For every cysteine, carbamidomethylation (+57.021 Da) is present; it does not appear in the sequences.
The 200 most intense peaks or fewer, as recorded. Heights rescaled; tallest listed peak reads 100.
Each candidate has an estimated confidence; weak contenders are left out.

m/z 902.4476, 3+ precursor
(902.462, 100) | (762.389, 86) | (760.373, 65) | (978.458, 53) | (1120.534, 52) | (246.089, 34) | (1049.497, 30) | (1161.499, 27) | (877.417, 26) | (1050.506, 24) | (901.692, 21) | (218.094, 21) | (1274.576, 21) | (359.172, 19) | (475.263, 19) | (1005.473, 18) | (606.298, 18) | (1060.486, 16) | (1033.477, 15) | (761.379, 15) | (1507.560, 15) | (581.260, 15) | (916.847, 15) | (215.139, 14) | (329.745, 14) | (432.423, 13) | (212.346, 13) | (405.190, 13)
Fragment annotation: y4 (475.263); y5 (606.298); y7 (762.389); y8 (877.417); y9 (978.458); y10 (1049.497); y11 (1120.534); b2 (246.089); b3 (359.172); b12 (1161.499); b13 (1274.576); a2 (218.094); int(IT) (215.139); y10 iso1 (1050.506)
Match: NMITGAAQMDGAILVVAATDGVMAQTR
P(correct): 0.55
Competing matches: NMITGAAQMDGAILVVAATDGVMAQT(fo)K 0.35
Neutral mass: 2704.321 Da

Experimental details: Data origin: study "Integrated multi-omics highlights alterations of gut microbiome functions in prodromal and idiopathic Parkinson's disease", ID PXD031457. Enzyme: trypsin. The data come from Q Exactive HF.